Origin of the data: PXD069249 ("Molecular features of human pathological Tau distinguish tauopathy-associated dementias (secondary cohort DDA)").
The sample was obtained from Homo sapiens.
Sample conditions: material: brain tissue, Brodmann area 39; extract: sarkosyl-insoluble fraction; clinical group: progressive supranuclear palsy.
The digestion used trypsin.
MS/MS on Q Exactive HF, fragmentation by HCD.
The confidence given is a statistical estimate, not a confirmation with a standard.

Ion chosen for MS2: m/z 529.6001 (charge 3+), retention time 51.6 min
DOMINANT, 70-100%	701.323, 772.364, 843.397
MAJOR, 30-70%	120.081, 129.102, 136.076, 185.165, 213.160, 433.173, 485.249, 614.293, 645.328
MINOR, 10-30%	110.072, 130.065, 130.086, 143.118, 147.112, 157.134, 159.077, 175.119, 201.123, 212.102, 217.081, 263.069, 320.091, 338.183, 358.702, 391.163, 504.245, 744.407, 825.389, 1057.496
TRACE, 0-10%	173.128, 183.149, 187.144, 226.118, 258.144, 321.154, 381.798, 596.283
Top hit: IVIGM[Oxidation]DVAASEFYR (confidence 0.99)
Mods: oxidation on M5 | Calculated mass: 1585.7810 Da | Bond coverage: 10 of 13 | From protein: Gamma-enolase (ENO2, P09104) | Taxon: Homo sapiens | Stretches of unproven order: I1-V2, I3-M5
Assigned peaks: imm(F) = 120.081 | imm(Y) = 136.076 | int. AS = 159.077 | y1+ = 175.119 | a2+ = 185.165 | b2+ = 213.160 | int. SE = 217.081 | int. M[Oxidation]D = 263.069 | int. GM[Oxidation]D = 320.091 | y2-NH3+ = 321.154 | y2+ = 338.183 | int. IGM[Oxidation]D = 433.173 | y3+ = 485.249 | y4-H2O+ = 596.283 | y4+ = 614.293 | b6+ = 645.328 | y5+ = 701.323 | y6+ = 772.364 | y7-H2O+ = 825.389 | y7+ = 843.397 | y9+ = 1057.496